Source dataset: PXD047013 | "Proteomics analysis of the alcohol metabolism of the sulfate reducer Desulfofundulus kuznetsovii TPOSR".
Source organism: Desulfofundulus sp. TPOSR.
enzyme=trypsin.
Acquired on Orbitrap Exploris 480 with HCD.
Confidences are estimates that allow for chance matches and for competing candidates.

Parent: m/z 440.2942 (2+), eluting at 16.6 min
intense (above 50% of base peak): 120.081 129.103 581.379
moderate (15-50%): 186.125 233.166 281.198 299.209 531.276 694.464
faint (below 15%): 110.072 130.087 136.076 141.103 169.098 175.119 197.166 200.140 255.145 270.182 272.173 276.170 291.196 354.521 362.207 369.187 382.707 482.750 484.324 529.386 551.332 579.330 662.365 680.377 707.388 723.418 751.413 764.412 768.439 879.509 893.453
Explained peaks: {"169.098": "b2-NH3", "175.119": "y1", "186.125": "b2", "255.145": "y2-NH3", "272.173": "y2", "281.198": "b3-H2O", "291.196": "y5^2", "299.209": "b3", "484.324": "y4", "581.379": "y5", "694.464": "y6"}
Potential peptides:
#1 GKLPLVPR 0.99
Modified residues: none; Chemical formula: C41H74N12O9; Precursor error: +4.2 ppm; Explained intensity: 41%; Bonds covered: 5 of 7; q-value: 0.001; Protein match: Heterodisulfide reductase subunit C (SAMN02745219_00998, A0A1M6DTW5); Order not fixed by the main ion series: G1-K2, L5-V6